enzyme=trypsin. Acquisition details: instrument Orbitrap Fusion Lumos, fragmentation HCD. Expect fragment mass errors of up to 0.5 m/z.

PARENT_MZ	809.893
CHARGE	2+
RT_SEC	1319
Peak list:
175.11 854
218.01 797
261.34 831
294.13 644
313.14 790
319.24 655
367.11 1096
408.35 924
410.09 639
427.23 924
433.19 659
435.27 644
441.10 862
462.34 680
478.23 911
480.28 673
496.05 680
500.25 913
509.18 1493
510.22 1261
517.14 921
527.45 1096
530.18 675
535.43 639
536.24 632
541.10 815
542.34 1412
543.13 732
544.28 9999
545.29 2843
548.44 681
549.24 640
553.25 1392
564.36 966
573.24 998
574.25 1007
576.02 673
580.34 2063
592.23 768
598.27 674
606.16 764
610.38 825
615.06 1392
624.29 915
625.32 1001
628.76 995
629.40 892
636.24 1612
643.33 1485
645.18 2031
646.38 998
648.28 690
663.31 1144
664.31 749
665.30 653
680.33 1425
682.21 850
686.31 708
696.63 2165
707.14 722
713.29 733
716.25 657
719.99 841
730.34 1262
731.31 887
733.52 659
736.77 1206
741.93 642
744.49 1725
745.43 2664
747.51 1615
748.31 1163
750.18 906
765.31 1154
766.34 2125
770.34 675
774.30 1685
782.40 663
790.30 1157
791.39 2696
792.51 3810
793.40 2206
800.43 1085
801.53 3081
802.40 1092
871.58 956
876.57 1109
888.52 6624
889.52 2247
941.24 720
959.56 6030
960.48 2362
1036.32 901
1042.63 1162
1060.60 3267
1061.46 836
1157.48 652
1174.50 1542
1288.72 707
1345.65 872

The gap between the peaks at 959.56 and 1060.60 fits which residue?
Delta = 101.04; match: threonine (T) (residue mass 101.05).

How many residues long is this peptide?
The peptide is 17 residues long.

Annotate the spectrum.
175.11 is y1; 313.14 is b4-18; 319.24 is y3; 427.23 is b5-18; 480.28 is y10^2+; 542.34 is b6-17; 544.28 is y5; 545.29 is y5 iso1; 643.33 is b7-17 or y6; 713.29 is b8-18; 744.49 is y7; 800.43 is b9-18; 888.52 is y9; 889.52 is y9 iso1; 959.56 is y10; 960.48 is y10 iso1; 1042.63 is y11-18; 1060.60 is y11; 1061.46 is y11 iso1; 1174.50 is y12; 1288.72 is y13; 1345.65 is y14

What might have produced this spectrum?
TATGNNTASGTVPQSGR
ID confidence: 0.99
Other possibilities: none found

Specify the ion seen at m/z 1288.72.
The annotation at m/z 1288.72 is y13, which stands for the last 13 residues (NNTASGTVPQSGR), charge 1+.

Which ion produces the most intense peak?
mz=544.28; ion=y5; description=the last 5 residues (PQSGR), charge 1+

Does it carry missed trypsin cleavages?
None present.

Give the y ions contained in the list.
y1, y3, y5, y7, y9, y10, y11, y12, y13 and y14.